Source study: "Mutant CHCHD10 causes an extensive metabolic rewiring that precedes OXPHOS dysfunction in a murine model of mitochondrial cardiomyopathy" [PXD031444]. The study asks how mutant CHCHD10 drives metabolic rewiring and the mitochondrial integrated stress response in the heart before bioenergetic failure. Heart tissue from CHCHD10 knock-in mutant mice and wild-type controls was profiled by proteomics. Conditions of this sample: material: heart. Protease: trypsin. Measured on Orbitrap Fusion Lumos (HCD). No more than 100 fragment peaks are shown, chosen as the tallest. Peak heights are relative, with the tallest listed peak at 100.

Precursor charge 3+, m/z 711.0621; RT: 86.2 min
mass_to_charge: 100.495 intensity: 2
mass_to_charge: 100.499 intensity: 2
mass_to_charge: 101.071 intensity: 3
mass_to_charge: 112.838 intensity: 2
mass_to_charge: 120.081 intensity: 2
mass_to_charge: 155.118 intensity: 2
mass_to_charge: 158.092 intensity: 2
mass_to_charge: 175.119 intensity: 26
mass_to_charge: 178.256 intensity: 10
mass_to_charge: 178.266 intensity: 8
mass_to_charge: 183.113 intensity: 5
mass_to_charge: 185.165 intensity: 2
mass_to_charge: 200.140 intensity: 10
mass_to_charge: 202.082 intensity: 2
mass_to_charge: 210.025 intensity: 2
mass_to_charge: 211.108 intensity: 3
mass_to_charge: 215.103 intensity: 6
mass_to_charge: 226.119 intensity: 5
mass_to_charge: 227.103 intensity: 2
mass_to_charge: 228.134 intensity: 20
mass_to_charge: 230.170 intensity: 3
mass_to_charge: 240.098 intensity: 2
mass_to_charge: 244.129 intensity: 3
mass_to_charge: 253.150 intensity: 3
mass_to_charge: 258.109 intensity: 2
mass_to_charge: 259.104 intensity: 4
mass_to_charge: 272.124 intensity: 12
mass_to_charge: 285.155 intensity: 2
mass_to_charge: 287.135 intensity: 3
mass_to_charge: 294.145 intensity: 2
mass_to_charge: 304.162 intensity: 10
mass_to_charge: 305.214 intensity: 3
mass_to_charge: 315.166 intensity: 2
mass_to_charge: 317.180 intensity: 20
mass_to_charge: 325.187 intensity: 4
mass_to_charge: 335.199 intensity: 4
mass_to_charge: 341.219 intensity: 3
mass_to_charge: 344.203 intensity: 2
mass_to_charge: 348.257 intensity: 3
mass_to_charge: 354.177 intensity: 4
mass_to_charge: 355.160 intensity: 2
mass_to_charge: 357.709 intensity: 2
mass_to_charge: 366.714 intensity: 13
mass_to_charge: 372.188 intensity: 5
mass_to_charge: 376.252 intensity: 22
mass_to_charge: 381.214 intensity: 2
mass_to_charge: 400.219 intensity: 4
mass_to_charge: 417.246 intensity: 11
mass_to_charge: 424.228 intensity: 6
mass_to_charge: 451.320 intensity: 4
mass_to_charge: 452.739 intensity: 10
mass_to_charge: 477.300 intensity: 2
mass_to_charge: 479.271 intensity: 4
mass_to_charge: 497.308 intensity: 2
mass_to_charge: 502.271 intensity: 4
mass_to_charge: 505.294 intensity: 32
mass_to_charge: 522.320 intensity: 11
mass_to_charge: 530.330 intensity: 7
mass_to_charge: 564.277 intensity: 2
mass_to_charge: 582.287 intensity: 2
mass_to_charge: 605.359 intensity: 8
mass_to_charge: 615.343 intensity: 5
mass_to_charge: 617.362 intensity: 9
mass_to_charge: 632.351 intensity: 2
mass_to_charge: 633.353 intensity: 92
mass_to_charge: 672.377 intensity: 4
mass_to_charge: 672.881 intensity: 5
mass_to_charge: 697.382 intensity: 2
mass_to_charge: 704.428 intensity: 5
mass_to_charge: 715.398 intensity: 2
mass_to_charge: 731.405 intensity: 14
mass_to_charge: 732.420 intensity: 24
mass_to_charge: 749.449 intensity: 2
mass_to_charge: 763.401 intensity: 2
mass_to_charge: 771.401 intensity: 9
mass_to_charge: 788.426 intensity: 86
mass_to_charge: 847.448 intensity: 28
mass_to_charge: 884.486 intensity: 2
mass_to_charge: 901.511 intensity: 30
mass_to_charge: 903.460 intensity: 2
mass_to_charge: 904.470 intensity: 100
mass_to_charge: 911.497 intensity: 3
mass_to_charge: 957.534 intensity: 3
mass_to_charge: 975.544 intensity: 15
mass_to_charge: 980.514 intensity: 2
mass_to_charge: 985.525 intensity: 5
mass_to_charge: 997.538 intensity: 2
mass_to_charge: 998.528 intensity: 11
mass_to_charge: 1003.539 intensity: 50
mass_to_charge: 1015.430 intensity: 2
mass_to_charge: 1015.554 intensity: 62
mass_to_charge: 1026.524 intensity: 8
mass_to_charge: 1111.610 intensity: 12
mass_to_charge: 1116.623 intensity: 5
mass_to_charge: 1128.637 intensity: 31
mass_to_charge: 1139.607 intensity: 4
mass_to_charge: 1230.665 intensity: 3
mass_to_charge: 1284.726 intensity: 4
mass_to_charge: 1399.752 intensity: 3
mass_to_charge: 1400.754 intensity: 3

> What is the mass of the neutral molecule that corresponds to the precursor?
The calculation (m/z − 1.00728) × 3 returns 2130.164 Da.

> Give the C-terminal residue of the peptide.
Arginine, R.

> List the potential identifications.
(tmtpro)-AEQVDGVINLGNSLIER, probability 99%

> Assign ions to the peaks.
- 101.071: immonium Q
- 158.092: y(1)-NH3
- 175.119: y(1)
- 200.140: int(QV-CO)
- 202.082: int(NS)
- 215.103: int(VD)
- 228.134: int(QV)
- 240.098: int(EQ-H2O)
- 258.109: int(EQ)
- 259.104: int(GNS)
- 272.124: int(VDG)
- 285.155: int(NLG)
- 287.135: y(2)-NH3
- 304.162: y(2)
- 305.214: cleaved tag
- 315.166: int(NSL)
- 341.219: int(INL)
- 348.257: a(1)
- 372.188: int(LGNS)
- 376.252: b(1)
- 400.219: y(3)-NH3
- 417.246: y(3)
- 477.300: a(2)
- 505.294: b(2)
- 530.330: y(4)
- 605.359: a(3)
- 615.343: b(3)-H2O
- 617.362: y(5)
- 633.353: b(3)
- 704.428: a(4)
- 715.398: b(4)-NH3
- 731.405: y(6)
- 732.420: b(4)
- 771.401: y(7)-NH3
- 788.426: y(7)
- 847.448: b(5)
- 884.486: y(8)-NH3
- 901.511: y(8)
- 904.470: b(6)
- 975.544: a(7)
- 985.525: b(7)-H2O
- 997.538: y(9)-H2O
- 998.528: y(9)-NH3
- 1003.539: b(7)
- 1015.554: y(9)
- 1111.610: y(10)-NH3
- 1116.623: b(8)
- 1128.637: y(10)
- 1230.665: b(9)
- 1284.726: y(12)
- 1399.752: y(13)
- 1400.754: y(13)+i

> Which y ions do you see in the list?
y1, y2, y3, y4, y5, y6, y7, y8, y9, y10, y12 and y13.